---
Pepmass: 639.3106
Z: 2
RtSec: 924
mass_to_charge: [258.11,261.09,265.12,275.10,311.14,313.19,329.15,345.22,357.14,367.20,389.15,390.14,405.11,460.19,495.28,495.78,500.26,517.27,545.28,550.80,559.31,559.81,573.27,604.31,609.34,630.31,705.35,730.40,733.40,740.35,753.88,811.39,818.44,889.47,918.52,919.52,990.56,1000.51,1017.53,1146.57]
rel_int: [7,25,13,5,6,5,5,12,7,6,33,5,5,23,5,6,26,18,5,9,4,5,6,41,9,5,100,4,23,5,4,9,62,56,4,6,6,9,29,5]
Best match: MEQALTSGDVAR, 99%
Monoisotopic mass: 1276.6082 Da
Cleavages seen: 8 of 11
From protein: Methylmalonyl-CoA mutase, beta subunit (mutA, Q1DA38)
Stretches of unproven order: G8-D9, V10-R12
Labelled peaks: 258.11 [EQ internal] | 261.09 [b2+] | 311.14 [EQA-H2O internal] | 313.19 [QAL internal] | 329.15 [EQA internal] | 345.22 [y3+] | 389.15 [b3+] | 460.19 [b4+] | 500.26 [y10-H2O++] | 517.27 [y5+] | 545.28 [a5+] | 573.27 [b5+] | 604.31 [y6+] | 705.35 [y7+] | 818.44 [y8+] | 889.47 [y9+] | 1000.51 [y10-NH3+] | 1017.53 [y10+] | 1146.57 [y11+]

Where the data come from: This one is from Myxococcus xanthus DK 1622. Experimental condition: strain: DK1622 background; material: cells. Digestion was done with trypsin. Spectra were recorded on Orbitrap Exploris 480 using HCD fragmentation.